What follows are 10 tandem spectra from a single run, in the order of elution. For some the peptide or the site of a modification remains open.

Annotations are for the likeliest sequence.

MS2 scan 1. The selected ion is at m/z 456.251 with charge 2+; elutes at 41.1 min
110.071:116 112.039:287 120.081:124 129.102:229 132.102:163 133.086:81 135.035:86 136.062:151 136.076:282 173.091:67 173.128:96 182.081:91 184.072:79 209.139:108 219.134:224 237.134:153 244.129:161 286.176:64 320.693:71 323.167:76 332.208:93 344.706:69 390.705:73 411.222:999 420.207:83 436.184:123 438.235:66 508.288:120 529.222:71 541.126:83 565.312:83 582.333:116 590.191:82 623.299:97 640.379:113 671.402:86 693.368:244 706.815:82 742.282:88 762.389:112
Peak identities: 693.368 (b7), 219.134 (y2), 132.102 (y1), 237.134 (b2), 508.288 (b5), 110.071 (H immonium), 762.389 (b8-H2O), 209.139 (a2), 332.208 (b3-H2O), 565.312 (b6), 390.705 (b8^2+)
Shortlist:
- HVLGTGQSL	probable

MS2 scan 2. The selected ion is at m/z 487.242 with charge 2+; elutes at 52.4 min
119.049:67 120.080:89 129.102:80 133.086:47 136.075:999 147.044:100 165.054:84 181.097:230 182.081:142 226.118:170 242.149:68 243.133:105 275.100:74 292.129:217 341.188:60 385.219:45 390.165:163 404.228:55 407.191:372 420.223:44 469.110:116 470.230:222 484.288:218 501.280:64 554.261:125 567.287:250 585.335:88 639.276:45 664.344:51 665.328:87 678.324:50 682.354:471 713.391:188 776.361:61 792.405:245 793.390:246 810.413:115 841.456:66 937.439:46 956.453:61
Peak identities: 136.075 (Y immonium), 682.354 (y5), 407.191 (y3), 567.287 (b4), 793.390 (y6-NH3), 792.405 (b6), 292.129 (b2), 226.118 (internal PQ), 390.165 (y3-NH3), 182.081 (y1), 554.261 (y4), 810.413 (y6), 120.080 (F immonium), 665.328 (y5-NH3), 275.100 (b2-NH3), 501.280 (internal QKFP), 404.228 (internal QKF), 664.344 (b5), 420.223 (b3)
Shortlist:
- YQKFPQY	probable

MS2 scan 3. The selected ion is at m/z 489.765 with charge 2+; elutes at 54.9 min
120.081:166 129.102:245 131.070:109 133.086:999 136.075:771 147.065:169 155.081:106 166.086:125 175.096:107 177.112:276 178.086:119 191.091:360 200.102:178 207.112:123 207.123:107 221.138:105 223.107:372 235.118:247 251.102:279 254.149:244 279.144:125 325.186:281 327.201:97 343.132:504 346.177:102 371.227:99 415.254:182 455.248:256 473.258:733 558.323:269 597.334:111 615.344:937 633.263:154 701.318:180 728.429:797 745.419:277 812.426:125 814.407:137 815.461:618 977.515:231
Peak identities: 615.344 (y6), 728.429 (y7), 136.075 (Y immonium), 815.461 (y8), 223.107 (a2), 251.102 (b2), 558.323 (y5), 701.318 (b7-H2O), 597.334 (y6-H2O), 346.177 (b3-H2O)
Shortlist:
- YSIGPNSKL	probable

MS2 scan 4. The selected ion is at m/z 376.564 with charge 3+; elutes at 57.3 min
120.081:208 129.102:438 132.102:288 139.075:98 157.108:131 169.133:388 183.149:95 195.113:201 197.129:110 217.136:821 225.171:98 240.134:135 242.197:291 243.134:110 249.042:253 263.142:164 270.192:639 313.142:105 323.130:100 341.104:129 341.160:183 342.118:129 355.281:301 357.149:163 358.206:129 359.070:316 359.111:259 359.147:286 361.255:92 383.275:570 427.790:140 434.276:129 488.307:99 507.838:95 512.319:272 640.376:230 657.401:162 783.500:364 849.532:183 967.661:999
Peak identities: 270.192 (b2), 383.275 (b3), 355.281 (a3), 242.197 (a2), 132.102 (y1), 512.319 (b4), 640.376 (b5), 849.532 (b7-H2O), 434.276 (b7^2+), 243.134 (y2-H2O), 488.307 (y4)
Shortlist:
- RLLEQKVEL	probable

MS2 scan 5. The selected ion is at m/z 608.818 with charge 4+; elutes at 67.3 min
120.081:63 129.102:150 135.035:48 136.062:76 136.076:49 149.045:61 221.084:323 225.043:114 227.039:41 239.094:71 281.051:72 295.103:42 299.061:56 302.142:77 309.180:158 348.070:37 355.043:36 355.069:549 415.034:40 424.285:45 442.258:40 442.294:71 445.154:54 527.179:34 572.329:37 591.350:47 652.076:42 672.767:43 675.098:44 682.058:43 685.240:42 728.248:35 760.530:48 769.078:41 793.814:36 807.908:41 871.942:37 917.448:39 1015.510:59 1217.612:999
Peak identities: nothing assigned
Shortlist: not identified

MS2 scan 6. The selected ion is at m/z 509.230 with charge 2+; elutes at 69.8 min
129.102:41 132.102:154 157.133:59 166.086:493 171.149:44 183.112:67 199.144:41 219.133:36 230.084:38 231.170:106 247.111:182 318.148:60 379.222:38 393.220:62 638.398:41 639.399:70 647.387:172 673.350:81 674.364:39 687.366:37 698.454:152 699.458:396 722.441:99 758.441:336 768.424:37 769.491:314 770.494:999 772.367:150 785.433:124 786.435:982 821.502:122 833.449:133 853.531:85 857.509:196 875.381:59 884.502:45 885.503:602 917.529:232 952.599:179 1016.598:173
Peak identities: 772.367 (y6), 875.381 (y7)
Shortlist:
- AACPYFKSM	possible

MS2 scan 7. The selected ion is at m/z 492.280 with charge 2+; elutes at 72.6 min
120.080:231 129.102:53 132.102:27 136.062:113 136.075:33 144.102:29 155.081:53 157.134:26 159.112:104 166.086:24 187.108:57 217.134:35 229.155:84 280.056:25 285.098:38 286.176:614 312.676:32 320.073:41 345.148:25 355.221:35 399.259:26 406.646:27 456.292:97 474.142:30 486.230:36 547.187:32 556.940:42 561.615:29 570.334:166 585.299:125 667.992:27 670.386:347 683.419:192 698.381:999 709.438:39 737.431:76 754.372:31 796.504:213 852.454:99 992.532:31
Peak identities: 698.381 (b6), 286.176 (y3), 670.386 (a6), 585.299 (b5), 852.454 (b8), 155.081 (internal PG), 486.230 (b4), 132.102 (y1), 399.259 (y4)
Shortlist:
- REAEVLPGL	likely

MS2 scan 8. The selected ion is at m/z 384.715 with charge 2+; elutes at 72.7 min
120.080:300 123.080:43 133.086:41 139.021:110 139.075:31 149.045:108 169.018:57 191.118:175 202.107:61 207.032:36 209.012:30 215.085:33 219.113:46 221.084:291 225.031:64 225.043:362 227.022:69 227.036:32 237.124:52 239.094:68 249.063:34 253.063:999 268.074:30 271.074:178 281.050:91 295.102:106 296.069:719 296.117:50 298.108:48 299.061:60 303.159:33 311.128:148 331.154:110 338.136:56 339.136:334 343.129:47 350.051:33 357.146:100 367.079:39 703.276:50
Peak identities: nothing assigned
Shortlist: unassigned

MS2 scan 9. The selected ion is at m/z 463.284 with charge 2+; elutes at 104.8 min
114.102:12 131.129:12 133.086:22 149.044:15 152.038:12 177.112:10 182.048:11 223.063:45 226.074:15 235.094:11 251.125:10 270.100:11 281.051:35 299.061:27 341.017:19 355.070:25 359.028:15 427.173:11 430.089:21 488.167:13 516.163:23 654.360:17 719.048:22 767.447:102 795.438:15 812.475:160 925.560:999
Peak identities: nothing assigned
Shortlist: no confident match

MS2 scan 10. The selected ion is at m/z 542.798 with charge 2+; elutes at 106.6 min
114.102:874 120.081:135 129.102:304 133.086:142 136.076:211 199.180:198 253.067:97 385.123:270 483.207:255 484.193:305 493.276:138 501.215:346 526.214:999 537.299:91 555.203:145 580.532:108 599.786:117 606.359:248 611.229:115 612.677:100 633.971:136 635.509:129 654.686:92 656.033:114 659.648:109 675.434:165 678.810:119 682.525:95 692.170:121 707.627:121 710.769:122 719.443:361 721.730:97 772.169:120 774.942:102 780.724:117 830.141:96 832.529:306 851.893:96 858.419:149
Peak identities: 719.443 (b6), 832.529 (b7), 606.359 (b5), 199.180 (a2), 858.419 (y7), 253.067 (y2)
Shortlist:
- ILLEHIIMC	likely

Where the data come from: Organism(s): Homo sapiens. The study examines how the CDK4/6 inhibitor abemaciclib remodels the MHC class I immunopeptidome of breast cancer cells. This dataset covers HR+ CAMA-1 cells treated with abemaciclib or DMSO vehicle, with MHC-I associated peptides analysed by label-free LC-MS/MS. Sample conditions: strain: CAMA-1; material: cell line; health: breast adenocarcinoma (HR+); treatment: abemaciclib. A protease was not used on the sample before the peptides were measured. Tandem mass spectra were obtained on LTQ FT.